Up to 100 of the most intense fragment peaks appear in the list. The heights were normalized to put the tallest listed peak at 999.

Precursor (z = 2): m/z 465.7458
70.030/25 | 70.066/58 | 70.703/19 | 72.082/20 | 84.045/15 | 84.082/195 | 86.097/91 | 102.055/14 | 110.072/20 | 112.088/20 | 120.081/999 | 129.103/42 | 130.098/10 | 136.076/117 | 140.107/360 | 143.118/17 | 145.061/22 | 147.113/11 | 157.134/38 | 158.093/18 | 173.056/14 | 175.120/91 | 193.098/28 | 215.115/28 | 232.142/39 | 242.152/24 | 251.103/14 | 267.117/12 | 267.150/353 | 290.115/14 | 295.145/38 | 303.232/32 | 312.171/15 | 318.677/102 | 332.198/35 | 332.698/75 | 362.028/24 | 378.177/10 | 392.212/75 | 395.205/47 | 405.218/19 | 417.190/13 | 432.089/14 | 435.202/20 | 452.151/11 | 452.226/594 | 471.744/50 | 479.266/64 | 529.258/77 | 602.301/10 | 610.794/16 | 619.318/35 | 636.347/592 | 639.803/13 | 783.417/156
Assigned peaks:
mz,ion
112.088,immonium R-NH3
120.081,immonium F
136.076,immonium Y
158.093,y1-NH3
175.120,y1
215.115,y2-NH3
232.142,y2
242.152,internal K[Propionyl]G
267.150,a2
295.145,b2
318.677,y5 2+
332.198,internal FK[Propionyl]
378.177,y3-NH3
392.212,y6 2+
395.205,y3
435.202,y4-NH3
452.226,y4
479.266,b3
619.318,y5-NH3
636.347,y5
783.417,y6
Best candidate: FFK[Propionyl]GYGR, 90%
Matched intensity: 71% | Bonds covered: 6 of 6 | Protein match: Serine/arginine-rich splicing factor 5 (SRSF5, Q13243) | Location: 23-29 | Observed mass: 929.477 Da

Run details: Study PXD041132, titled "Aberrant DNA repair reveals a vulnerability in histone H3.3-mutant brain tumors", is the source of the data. Organism(s): Homo sapiens. Sample conditions: strain: U2OS; material: cells (histone gel bands from total extract). The digesting enzyme was trypsin. The fragmentation method was HCD, and the measurements were made on Q Exactive HF.